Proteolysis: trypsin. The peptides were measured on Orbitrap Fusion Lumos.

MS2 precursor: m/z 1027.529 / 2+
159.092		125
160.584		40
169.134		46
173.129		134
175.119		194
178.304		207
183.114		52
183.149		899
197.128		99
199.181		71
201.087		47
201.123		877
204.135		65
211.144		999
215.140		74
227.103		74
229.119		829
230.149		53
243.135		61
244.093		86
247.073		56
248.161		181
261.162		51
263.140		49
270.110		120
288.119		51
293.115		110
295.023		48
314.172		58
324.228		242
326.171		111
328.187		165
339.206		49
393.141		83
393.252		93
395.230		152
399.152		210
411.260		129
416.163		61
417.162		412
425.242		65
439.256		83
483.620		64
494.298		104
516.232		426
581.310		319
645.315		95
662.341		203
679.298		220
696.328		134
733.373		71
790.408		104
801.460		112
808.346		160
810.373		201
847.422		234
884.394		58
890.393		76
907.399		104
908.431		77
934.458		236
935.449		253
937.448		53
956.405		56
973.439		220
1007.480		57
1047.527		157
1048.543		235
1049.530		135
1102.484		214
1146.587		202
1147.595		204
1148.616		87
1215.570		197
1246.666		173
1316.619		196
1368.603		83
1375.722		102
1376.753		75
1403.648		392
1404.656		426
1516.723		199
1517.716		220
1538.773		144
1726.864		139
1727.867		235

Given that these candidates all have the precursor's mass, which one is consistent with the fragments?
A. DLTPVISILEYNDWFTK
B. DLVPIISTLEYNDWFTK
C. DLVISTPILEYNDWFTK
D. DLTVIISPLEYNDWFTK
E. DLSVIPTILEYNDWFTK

Choice B (DLVPIISTLEYNDWFTK).

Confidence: confident, 99%
Peaks accounted for:
y2+: 248.161
y3+: 395.230
y4+: 581.310
y5+: 696.328
y6+: 810.373
y7+: 973.439
y8+: 1102.484
y9+: 1215.570
y10+: 1316.619
y11+: 1403.648
y12+: 1516.723
y14+: 1726.864
b2+: 229.119
b3+: 328.187
b4+: 425.242
y2-H2O+: 230.149
y7-NH3+: 956.405
a2+: 201.123
internal PII: 324.228
internal YND: 393.141
internal PIIS: 411.260
imm. W: 159.092
y11+ iso1: 1404.656
y12+ iso1: 1517.716
y14+ iso1: 1727.867